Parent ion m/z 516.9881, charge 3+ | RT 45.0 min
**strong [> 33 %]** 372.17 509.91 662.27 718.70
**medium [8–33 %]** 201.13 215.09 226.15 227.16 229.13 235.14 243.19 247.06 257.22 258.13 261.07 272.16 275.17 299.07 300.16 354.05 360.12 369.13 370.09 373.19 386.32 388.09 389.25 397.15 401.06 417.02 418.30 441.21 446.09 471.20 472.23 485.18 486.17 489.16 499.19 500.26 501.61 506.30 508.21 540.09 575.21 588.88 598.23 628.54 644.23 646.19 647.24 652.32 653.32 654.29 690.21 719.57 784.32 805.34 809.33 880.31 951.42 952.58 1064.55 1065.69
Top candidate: LLTRPAIDAIIPGAK
Probability correct: 0.99
Other contenders: none found
Modified residues: none | Elemental formula: C71H125N19O19 | Cleavages seen: 8 of 14 | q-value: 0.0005 | Protein: Uncharacterized oxidoreductase YccK (yccK, P46905) | Specificity: one end was not made by the enzyme | Order taken from the database: T3-A6, D8-A9, G13-K15
Ions assigned: y3+ (275.17) | y4+ (372.17) | y5+ (485.18) | y6+ (598.23) | y8+ (784.32) | y13++ (662.27) | y14++ (718.70) | b2+ (227.16) | b6+ (652.32) | b9+ (951.42) | b10+ (1064.55) | a3+ (300.16) | y4+ isotope (373.19) | b6+ isotope (653.32)

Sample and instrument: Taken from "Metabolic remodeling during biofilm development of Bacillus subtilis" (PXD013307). The sample was prepared from Bacillus subtilis subsp. subtilis NCIB 3610 = ATCC 6051 = DSM 10. Experimental condition: strain: NCIB 3610; material: pellicle biofilm cells; time: 32 h. enzyme=trypsin. Frag. method: HCD. Fragment tolerance: 0.5 m/z.